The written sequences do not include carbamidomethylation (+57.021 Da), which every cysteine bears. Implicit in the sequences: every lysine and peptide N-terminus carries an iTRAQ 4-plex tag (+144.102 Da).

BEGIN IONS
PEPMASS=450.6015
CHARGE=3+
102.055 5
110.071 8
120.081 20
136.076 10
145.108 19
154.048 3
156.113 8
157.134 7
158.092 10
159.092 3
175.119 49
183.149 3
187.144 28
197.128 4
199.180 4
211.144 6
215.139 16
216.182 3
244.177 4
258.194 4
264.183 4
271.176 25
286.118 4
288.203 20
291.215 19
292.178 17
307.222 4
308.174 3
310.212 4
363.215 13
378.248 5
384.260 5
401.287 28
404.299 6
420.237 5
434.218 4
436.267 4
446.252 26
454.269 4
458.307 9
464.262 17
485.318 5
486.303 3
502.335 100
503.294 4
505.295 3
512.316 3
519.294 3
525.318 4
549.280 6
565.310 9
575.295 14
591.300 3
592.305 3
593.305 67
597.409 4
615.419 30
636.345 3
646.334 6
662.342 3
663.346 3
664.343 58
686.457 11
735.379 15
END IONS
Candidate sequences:
#1 FATEAAITILR, 99%
Chemical formula: C59[13C]3H104N15[15N]O17; Precursor mass error: -0.7 ppm; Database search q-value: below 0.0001; Species: Mus musculus; Residues the ladder does not order: none
Annotation:
E immonium	102.06
F immonium	120.08
cleaved tag	145.11
y1-NH3	158.09
y1	175.12
int IT-CO	187.14
int IT-H2O	197.13
int IT	215.14
a1	264.18
y2-NH3	271.18
y2	288.20
b1	292.18
b2	363.22
y3-NH3	384.26
y3	401.29
a3	436.27
b3-H2O	446.25
b3	464.26
y4	502.34
a4	565.31
b4-H2O	575.30
b4	593.31
y5-H2O	597.41
y5	615.42
a5	636.35
b5-H2O	646.33
b5	664.34
y6	686.46
b6	735.38

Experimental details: The sample material stems from Mus musculus. The sample: material: sperm; itraq mix: Cmtm4 knockout and wild type. The digest was prepared with trypsin. The instrument used was Q Exactive.